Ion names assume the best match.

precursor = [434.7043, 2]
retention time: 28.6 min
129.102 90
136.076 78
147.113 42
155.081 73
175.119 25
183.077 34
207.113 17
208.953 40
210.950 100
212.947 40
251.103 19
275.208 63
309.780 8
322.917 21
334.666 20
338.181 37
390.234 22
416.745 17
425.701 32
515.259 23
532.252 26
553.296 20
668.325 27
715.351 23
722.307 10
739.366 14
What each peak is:
ion	m/z
y1-H2O	129.102
immonium Y	136.076
y1	147.113
b2-H2O	183.077
y2	275.208
y5++	334.666
y3	390.234
prec-H2O++	425.701
y4	553.296
y5	668.325
y6	739.366
Possible sequences:
#1 EADYDKK | 99%
Modified residues: none
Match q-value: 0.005
Source protein: Regulator of nonsense transcripts 1 (UPF1, Q92900)
Peptide ends: one end was not made by the enzyme

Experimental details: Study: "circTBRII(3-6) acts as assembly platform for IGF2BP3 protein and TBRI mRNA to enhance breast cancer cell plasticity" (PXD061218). Taxonomy: Homo sapiens. Recorded for this sample: strain: MDA-MB-231; material: cell lysate; extract: RNA pull-down with biotinylated antisense probe, on-bead tryptic digest. The peptides come from proteins digested with trypsin. Data were collected with HCD fragmentation on Orbitrap Exploris 480.